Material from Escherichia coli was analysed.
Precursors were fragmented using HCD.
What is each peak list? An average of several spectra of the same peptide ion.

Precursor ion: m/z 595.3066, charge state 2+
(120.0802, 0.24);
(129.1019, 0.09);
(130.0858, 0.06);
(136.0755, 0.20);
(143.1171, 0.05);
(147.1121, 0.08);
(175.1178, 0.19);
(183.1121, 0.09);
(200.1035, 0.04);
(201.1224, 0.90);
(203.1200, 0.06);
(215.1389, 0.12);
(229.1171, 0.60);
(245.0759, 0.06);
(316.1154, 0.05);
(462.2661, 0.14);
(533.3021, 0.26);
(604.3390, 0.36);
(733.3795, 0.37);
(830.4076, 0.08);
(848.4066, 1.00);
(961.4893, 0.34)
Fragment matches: y1 +R at 175.1178 | y4 +SSI at 462.2661 | y5 +A at 533.3021 | y6 +A at 604.3390 | y7 +E at 733.3795 | y8 +D at 848.4066 | y9 +I at 961.4893 | b2 +DL at 229.1171 | a2 at 201.1224 | int DE at 245.0759 | int DEA at 316.1154
Best candidate: DLIDEAASSIR
How sure: high
Formula: C49H84N14O20 | Calculated mass: 1188.5986 Da | Matched intensity: 79% | From protein: Chaperone protein ClpB (clpB, P63284) | Residues: 392-402 | Organism: Escherichia coli | Order not fixed by the main ion series: D1-L2, S8-I10